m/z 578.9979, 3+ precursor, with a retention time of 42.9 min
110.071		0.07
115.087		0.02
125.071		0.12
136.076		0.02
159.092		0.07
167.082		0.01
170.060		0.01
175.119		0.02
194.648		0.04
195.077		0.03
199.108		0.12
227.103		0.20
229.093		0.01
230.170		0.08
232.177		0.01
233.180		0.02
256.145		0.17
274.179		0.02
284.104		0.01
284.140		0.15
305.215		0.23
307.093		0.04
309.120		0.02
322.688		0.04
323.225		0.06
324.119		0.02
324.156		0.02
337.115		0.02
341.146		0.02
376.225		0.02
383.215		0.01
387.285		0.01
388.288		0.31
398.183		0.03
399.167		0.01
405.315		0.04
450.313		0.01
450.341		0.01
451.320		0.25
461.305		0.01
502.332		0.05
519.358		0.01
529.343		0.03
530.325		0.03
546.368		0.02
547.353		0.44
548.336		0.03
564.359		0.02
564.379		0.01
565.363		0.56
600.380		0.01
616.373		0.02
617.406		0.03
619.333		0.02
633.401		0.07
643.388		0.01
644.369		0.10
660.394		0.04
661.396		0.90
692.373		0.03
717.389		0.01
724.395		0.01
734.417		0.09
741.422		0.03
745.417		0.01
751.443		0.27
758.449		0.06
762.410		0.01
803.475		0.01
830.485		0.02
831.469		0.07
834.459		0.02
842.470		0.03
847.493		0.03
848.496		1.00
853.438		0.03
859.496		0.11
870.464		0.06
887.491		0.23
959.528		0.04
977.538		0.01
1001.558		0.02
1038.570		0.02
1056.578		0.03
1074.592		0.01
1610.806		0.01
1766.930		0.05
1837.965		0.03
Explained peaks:
  159.092 imm. W
  199.108 int(PE-CO)
  227.103 int(PE)
  229.093 int(NN)
  256.145 int(PW-CO)
  274.179 b2^2
  284.140 int(PW)
  305.215 tag ion
  322.688 b3-NH3^2
  324.156 int(PEP)
  341.146 int(NPE)
  376.225 y3^2
  398.183 int(PWN)
  405.315 a1
  451.320 y1
  519.358 a2
  529.343 b2-H2O
  530.325 b2-NH3
  547.353 b2
  548.336 y2-NH3
  565.363 y2
  633.401 a3
  643.388 b3-H2O
  644.369 b3-NH3
  661.396 b3
  734.417 y3-NH3
  741.422 b4-NH3
  751.443 y3
  758.449 b4
  830.485 y4-H2O
  831.469 y4-NH3
  848.496 y4
  859.496 a5
  870.464 b5-NH3
  887.491 b5
  959.528 y5-H2O
  977.538 y5
  1056.578 y6-H2O
  1074.592 y6
First choice: [TMTpro]-KNNPEPWNK[TMTpro] [85%]; alternatively K[TMTpro]NNPEPWNK[TMTpro] [10%]
Matched intensity: 78%
Bonds covered: 7 of 8

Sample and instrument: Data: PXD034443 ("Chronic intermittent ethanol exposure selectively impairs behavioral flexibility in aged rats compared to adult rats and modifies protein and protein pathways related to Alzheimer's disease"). Species of origin: Rattus norvegicus. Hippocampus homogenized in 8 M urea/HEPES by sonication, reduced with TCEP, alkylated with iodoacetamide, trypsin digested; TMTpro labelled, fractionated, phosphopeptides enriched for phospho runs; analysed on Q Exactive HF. Recorded for this sample: material: hippocampus; time: young adult (8 weeks old at start); tmt mix: ethanol gavage and water gavage rats; fraction: 3. Digestion: trypsin. Spectra from Q Exactive HF.